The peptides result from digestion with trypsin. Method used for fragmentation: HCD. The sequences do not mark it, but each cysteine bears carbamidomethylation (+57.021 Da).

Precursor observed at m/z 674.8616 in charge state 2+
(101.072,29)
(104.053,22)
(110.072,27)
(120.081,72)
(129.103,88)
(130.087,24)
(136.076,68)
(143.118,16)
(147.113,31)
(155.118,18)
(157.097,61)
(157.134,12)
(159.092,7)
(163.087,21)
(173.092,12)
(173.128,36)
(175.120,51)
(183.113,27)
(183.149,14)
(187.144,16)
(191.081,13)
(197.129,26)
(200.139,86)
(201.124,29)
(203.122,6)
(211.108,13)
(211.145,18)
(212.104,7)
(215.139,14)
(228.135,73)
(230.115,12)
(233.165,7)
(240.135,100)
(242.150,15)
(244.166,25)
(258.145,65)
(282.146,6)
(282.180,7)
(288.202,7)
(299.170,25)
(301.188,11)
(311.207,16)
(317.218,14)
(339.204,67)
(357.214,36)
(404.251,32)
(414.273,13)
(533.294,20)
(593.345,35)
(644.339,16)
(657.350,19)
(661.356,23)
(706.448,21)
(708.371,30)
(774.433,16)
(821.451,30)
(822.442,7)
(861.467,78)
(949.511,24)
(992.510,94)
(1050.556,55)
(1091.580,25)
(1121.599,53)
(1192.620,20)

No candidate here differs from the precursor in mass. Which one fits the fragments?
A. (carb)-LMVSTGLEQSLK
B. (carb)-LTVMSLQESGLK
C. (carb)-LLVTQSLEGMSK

B ((carb)-LTVMSLQESGLK). Per candidate, the matched b and y ions number 4 for A, 13 for B and 3 for C.

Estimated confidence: 0.99
Fragment annotation: imm. Q (101.07), imm. M (104.05), a1 (129.10), y1-NH3 (130.09), y1 (147.11), b1 (157.10), int. TV-CO (173.13), int. TV-H2O (183.11), int. TV (201.12), b2-H2O (240.14), int. LQ (242.15), b2 (258.15), y3 (317.22), b3-H2O (339.20), b3 (357.21), y4 (404.25), y5 (533.29), y6 (661.36), y7 (774.43), y8 (861.47), y9 (992.51), y10 (1091.58), y11 (1192.62)